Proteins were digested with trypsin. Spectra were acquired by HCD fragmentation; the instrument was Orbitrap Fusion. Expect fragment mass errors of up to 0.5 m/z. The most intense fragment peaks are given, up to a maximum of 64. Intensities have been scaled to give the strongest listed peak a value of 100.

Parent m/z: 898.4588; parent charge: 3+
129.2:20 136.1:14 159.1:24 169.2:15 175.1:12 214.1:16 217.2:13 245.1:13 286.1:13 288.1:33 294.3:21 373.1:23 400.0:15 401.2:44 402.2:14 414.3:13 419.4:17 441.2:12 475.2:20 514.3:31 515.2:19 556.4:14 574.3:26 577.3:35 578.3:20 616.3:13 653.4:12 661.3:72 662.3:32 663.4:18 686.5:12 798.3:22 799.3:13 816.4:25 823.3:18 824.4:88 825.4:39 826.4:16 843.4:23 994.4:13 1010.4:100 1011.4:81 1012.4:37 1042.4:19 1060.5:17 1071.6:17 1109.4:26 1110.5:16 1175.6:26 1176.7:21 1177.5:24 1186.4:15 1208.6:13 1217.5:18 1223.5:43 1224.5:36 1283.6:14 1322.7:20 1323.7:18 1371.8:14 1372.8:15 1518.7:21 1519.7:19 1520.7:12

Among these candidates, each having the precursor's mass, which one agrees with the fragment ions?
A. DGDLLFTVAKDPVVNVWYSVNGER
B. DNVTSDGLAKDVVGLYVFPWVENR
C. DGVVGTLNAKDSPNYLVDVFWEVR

Best fit: A
Match counts for b and y ions: 17 for A, 7 for B and 3 for C.

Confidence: firm
Fragment matches: 136.1 Y immonium, 159.1 W immonium, 175.1 y1, 286.1 y2-H2O, 288.1 b3, 373.1 a4, 401.2 b4, 402.2 b4 iso1, 475.2 y4, 514.3 b5, 574.3 y5, 661.3 y6 or b6, 686.5 b13++, 824.4 y7, 825.4 y7 iso1, 843.4 b8-H2O, 1010.4 y8, 1011.4 y8 iso1, 1060.5 b10 or b19++, 1109.4 y9, 1110.5 y9 iso1, 1175.6 b11, 1176.7 b11 iso1, 1223.5 y10, 1224.5 y10 iso1, 1322.7 y11, 1323.7 y11 iso1, 1371.8 b13, 1518.7 y13, 1519.7 y13 iso1